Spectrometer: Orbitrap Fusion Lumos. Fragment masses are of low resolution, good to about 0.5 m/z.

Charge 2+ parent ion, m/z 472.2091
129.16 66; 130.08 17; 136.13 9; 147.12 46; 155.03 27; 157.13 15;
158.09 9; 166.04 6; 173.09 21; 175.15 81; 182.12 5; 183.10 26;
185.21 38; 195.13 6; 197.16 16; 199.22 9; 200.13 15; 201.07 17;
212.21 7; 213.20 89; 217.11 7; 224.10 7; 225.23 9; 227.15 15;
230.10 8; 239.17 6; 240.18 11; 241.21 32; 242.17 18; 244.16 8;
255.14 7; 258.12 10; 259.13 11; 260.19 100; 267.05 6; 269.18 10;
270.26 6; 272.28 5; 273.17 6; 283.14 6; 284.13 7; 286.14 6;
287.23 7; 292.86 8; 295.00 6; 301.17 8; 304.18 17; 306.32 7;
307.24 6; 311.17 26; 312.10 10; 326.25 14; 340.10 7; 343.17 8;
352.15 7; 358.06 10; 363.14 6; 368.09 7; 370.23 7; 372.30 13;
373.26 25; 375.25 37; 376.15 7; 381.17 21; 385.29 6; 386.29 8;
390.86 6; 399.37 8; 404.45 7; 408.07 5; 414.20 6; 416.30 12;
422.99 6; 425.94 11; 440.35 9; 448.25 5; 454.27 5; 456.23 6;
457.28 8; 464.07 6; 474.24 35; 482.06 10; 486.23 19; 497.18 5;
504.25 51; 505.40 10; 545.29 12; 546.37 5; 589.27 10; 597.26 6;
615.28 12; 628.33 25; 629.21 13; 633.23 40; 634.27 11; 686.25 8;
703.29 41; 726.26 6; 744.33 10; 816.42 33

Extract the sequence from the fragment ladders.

The neutral mass is 942.404 Da for the 2+ precursor at m/z 472.2091.

The y series is read from the C-terminus and starts from water plus a proton (19.018):
y1 175.15: +156.13 = R
y2 304.18: +129.03 = E
y3 375.25: +71.07 = A
y4 504.25: +129.00 = E
y5 633.23: +128.98 = E
Whole peptide (MH+) minus the last y ion: 310.18 = perhaps F + Y, or M(+15.99) + Y (order unknown)

b ladder (N-terminus first), start = proton (1.007):
b? 183.10: +182.09 = residues not identified by this step
b? 311.17: +128.07 = K/Q

What the steps support is {182.09}(K/Q)EEAER; they leave the rest open.

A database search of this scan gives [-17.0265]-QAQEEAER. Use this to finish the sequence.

[-17.0265]-QA weighs 182.069, for the gap of 182.09.
Peptide mass: 942.404 Da (calculated).

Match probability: 99%
Fragment ions: 175.15 = y1 +R | 304.18 = y2 +E | 375.25 = y3 +A | 504.25 = y4 +E | 633.23 = y5 +E | 381.17 = y6^2 +Q | 183.10 = b2 +[-17.0265]-QA | 311.17 = b3 +Q | 157.13 = y1-H2O | 286.14 = y2-H2O | 287.23 = y2-NH3 | 486.23 = y4-H2O | 615.28 = y5-H2O | 744.33 = y6-NH3 | 166.04 = b2-NH3 | 155.03 = a2 | 283.14 = a3 | 376.15 = y3 isotope | 505.40 = y4 isotope | 634.27 = y5 isotope